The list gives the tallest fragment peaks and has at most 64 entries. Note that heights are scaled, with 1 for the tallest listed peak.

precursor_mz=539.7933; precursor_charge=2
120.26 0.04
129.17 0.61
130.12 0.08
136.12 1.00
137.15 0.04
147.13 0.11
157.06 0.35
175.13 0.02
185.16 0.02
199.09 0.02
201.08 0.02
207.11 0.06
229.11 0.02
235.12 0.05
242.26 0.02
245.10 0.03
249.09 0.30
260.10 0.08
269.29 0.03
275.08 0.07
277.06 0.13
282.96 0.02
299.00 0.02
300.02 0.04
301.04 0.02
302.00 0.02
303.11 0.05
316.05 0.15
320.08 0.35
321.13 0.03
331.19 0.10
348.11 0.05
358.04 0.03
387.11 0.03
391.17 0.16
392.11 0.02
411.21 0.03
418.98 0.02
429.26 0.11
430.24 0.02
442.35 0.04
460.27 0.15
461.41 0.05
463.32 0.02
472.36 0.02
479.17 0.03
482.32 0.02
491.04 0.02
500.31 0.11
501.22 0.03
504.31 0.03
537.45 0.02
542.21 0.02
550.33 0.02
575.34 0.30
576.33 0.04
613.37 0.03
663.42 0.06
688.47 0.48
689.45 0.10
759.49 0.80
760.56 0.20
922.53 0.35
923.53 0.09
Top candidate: (+43.01)-LYAIDEAIK
Probability correct: 85%
Precursor error: +1.3 ppm
Intensity explained: 73%
Stretches of unproven order: none
Ion assignments:
ion	m/z
imm(Y)	136.12
y7	759.49
a1	129.17
y6	688.47
y8	922.53
b2	320.08
b1	157.06
y5	575.34
y7 13C	760.56
b3	391.17
y4	460.27
y1	147.13
y3	331.19
y6 13C	689.45
y8 13C	923.53
y2	260.10
y4 13C	461.41
y4-H2O	442.35
y5 13C	576.33
b4	504.31
b3 13C	392.11

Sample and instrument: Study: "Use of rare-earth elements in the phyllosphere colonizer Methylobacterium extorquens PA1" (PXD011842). The sample under study is from Methylorubrum extorquens PA1. Sample conditions: strain: PA1; material: bacterial cells. Digestion: trypsin. Mass spectrometer: Orbitrap Fusion. Fragmentation method: HCD. MS2 resolution: low (0.5 m/z tolerance).